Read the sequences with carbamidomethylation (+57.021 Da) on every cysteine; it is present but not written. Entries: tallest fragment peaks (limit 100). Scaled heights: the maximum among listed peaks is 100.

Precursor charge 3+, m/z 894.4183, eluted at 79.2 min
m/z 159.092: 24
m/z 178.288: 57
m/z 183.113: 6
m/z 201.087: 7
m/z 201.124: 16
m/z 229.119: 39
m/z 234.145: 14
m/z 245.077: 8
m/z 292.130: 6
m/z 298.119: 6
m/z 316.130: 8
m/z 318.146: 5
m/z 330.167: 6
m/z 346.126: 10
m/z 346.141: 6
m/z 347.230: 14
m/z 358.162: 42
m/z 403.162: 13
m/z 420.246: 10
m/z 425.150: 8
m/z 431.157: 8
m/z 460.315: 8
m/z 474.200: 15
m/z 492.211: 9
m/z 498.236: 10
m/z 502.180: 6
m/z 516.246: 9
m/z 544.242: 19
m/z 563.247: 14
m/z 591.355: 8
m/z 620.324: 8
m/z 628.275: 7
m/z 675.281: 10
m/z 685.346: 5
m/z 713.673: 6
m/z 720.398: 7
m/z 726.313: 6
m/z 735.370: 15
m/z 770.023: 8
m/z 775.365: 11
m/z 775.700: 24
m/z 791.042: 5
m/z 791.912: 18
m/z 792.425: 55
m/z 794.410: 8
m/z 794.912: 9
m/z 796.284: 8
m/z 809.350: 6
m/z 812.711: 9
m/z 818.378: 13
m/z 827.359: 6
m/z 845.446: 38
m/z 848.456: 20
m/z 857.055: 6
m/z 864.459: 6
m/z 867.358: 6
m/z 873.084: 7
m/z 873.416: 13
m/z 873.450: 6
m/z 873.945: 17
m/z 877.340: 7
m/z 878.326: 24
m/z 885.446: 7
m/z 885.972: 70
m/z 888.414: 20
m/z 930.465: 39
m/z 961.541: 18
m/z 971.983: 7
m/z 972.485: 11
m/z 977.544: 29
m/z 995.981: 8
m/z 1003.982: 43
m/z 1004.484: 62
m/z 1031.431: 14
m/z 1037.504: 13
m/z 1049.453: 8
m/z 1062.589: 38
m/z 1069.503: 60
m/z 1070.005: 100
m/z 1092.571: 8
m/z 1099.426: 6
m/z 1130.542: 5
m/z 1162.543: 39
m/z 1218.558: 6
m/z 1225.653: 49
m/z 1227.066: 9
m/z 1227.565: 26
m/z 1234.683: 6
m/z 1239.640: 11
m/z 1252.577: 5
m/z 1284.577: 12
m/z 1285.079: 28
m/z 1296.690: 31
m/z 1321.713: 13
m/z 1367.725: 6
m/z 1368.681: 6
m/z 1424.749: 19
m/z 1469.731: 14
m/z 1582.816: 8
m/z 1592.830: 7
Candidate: IDEWMM(ox)NYLTEFDGKPFQSVSK
Assignment confidence: high, 95%
Runners-up: nothing close
Calculated mass: 2680.2189 Da
Explained intensity: 55%
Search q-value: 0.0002
Taxon: Escherichia coli
Precursor neutral mass: 2680.233 Da
Peak labels:
ion	m/z
immonium W	159.092
a2	201.124
b2	229.119
y2	234.145
a3	330.167
b3	358.162
y4	420.246
int(M(ox)NY)	425.150
int(DEW)	431.157
a4	516.246
b4	544.242
y11^2	620.324
b5	675.281
y13^2	735.370
y19^3	775.365
y19^3 iso1	775.700
y14^2	791.912
y7	792.425
y20^3	818.378
precursor-64^3	873.084
precursor-64^3 iso1	873.416
y15^2	873.450
precursor-18^3	888.414
y16^2	930.465
y17-64^2	971.983
y17-64^2 iso1	972.485
y9	977.544
y17^2	1003.982
y17^2 iso1	1004.484
y18-64^2	1037.504
y18^2	1069.503
y18^2 iso1	1070.005
y10	1092.571
b8	1099.426
y19-64^2	1130.542
y19^2	1162.543
y20-17^2	1218.558
y20^2	1227.066
y11	1239.640
y21-64^2	1252.577
y21^2	1284.577
y21^2 iso1	1285.079
y12	1368.681
y13	1469.731
y14	1582.816

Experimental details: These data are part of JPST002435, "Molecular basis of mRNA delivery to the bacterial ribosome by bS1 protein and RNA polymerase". The material is from Escherichia coli. The sample: fraction: peptide SEC fraction 8. Proteins were subjected to digestion with trypsin. Fragmentation by HCD; spectra measured on Orbitrap Fusion Lumos.